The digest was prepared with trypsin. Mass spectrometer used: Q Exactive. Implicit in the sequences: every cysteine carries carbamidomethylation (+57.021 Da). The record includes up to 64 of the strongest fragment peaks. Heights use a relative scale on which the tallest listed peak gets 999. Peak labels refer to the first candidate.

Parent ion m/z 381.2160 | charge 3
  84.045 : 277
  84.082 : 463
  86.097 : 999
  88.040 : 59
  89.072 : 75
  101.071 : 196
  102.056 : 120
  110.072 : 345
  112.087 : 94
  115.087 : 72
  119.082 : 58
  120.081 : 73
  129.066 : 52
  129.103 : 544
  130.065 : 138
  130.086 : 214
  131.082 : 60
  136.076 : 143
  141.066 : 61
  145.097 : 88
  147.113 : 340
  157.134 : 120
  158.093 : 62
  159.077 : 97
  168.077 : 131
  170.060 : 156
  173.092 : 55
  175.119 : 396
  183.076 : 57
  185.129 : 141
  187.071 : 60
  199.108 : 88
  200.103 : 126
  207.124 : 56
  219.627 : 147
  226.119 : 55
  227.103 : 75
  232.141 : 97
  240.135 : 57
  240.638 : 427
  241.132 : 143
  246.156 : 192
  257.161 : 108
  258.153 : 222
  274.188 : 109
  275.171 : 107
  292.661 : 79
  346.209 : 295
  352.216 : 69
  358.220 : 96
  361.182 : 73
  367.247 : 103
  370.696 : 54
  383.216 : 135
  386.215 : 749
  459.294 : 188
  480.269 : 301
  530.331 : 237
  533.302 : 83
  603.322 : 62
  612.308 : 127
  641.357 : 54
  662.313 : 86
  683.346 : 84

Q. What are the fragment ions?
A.
ion	m/z
y1 +K	147.113
y2 +Q	275.171
y3 +A	346.209
y4 +L	459.294
y5 +A	530.331
b2 +TR	258.153
b3 +Q	386.215
b5 +PE	612.308
b6 +A	683.346
y1-18	129.103
y1-17	130.086
y2-18	257.161
y6-18	641.357
b2-17	241.132
a3	358.220
imm. E-18	84.045
imm. K-17	84.082
imm. L/I	86.097
imm. Q	101.071
imm. E	102.056
imm. R-17	112.087

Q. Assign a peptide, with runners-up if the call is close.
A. TRQPEALAQK
Match probability: 99%

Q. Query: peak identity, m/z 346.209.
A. The signal at m/z 346.209 corresponds to y3, namely the last 3 residues (AQK), charge 1+.